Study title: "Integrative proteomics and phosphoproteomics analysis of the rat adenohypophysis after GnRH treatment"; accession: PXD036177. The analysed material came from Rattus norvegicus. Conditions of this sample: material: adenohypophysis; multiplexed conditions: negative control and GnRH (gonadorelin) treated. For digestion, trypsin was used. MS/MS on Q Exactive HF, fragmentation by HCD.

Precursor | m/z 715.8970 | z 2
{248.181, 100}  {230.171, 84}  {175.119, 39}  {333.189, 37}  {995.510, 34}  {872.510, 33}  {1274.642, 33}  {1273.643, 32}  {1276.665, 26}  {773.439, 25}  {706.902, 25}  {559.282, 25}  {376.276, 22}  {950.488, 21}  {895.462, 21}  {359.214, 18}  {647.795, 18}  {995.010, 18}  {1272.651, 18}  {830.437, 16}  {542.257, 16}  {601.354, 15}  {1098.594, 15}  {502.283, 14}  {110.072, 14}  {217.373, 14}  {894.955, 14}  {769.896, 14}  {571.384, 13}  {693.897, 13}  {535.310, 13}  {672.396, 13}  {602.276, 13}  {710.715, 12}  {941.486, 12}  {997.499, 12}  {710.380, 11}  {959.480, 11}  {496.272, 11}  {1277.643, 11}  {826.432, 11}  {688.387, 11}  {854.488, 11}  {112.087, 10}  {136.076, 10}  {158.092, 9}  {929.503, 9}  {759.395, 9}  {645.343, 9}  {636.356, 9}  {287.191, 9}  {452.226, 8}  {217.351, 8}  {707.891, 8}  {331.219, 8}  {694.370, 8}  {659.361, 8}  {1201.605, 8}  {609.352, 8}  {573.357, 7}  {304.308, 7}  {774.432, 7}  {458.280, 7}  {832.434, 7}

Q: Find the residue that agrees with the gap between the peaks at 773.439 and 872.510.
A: The interval measures 99.071 and matches valine (V), residue mass 99.068.

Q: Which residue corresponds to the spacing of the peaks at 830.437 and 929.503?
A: A difference of 99.066 is observed; it matches valine (V), residue mass 99.068.

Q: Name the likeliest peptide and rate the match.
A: [+229.1629]-GSQVATVPETGR
Probability: 0.99
Lower-ranked matches: none in contention

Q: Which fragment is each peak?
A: 230.17 (tag ion), 175.12 (y1), 333.19 (y3), 872.51 (b7), 773.44 (b6), 706.90 (precursor-H2O²⁺), 559.28 (y5), 830.44 (y8), 542.26 (y5-NH3), 601.35 (b4), 1098.59 (b9), 502.28 (b3), 672.40 (b5), 854.49 (b7-H2O), 112.09 (immonium R-NH3), 158.09 (y1-NH3), 929.50 (y9), 759.40 (y7), 287.19 (b1), 573.36 (a4)